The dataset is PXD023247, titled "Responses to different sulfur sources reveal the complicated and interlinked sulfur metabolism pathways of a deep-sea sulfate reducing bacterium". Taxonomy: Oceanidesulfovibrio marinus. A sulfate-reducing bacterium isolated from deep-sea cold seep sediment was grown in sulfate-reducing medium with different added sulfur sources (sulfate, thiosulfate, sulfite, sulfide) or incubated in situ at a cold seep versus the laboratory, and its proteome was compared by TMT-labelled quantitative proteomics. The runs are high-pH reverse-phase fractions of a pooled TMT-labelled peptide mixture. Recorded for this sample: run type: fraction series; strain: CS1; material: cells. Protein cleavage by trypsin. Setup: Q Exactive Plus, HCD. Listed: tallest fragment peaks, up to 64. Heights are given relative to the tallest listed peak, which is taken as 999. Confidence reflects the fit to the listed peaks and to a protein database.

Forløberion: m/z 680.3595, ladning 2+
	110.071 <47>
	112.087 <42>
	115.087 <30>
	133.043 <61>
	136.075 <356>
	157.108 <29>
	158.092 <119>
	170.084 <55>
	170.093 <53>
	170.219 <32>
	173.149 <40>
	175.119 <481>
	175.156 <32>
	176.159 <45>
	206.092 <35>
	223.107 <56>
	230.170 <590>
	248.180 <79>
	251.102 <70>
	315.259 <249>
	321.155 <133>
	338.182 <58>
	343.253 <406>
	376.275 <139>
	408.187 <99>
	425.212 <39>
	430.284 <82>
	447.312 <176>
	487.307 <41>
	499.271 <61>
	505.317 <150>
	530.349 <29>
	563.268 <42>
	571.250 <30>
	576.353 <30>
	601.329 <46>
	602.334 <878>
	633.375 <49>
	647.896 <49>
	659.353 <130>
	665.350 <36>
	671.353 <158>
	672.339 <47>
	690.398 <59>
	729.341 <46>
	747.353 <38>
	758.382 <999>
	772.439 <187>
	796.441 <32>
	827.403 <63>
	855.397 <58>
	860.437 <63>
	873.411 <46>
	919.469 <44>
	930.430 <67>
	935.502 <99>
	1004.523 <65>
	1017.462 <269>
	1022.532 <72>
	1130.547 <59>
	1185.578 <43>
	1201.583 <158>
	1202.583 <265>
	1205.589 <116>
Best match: (+229.16)-ISGN(+0.98)GLYSYR
Estimated confidence: 0.99
Modifications: a TMT 6/10/11-plex tag on the N-terminus and deamidation on N4
Formula: C58[13C]4H95N14[15N]O19
Calculated monoisotopic mass: 1358.7033 Da
Intensity explained: 72%
Bonds covered: 9 of 9
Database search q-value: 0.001
Neutral mass: 1358.704 Da
Explained peaks:
ion	m/z
imm. R-NH3	112.087
imm. Y	136.075
y1-H2O	157.108
y1-NH3	158.092
y1	175.119
internal-YS-CO	223.107
intact tag	230.170
internal-YS	251.102
a1	315.259
y2-NH3	321.155
y2	338.182
b1	343.253
y3-NH3	408.187
y3	425.212
b2	430.284
b3	487.307
y4-NH3	571.250
b4	602.334
b5	659.353
precursor-H2O++	671.353
y6	758.382
b6	772.439
y7-H2O	855.397
y7	873.411
y8	930.430
b7	935.502
b8-H2O	1004.523
y9	1017.462
b8	1022.532